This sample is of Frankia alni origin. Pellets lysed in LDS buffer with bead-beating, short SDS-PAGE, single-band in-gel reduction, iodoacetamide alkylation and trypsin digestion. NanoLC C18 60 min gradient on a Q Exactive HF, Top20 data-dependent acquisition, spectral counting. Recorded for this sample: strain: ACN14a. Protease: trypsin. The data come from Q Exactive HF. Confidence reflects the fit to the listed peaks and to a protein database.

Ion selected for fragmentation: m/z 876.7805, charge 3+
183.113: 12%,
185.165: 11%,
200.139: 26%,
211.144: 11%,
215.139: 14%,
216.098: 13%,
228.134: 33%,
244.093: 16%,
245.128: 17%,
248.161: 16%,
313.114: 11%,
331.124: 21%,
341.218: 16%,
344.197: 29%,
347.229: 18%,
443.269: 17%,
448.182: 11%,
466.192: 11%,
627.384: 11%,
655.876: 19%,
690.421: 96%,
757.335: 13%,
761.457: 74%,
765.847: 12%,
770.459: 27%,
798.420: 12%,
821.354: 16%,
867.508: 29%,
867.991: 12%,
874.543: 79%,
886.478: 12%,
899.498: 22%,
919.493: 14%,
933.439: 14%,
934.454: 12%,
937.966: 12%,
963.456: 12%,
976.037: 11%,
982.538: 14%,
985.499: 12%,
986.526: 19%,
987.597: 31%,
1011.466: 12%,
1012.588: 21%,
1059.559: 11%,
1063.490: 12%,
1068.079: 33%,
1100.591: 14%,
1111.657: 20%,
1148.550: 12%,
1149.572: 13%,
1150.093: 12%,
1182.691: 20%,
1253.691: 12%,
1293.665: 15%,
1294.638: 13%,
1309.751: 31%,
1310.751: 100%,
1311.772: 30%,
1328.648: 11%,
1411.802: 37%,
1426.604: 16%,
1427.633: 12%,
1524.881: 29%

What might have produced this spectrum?
AGDSYGQLDRFTDSQLLAPFVVTK
Conf.: 99%

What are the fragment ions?
y2+ 248.161 | y3+ 347.229 | y6+ 690.421 | y7+ 761.457 | y8+ 874.543 | y19++ 1068.079 | b3+ 244.093 | b4+ 331.124 | b10+ 1063.490 | b13+ 1426.604 | b14++ 757.335 | b15++ 821.354 | b17++ 934.454 | y4-NH3++ 215.139 | y19-NH3++ 1059.559 | b4-H2O+ 313.114 | a3+ 216.098 | internal-PFV 344.197 | internal-PFVV 443.269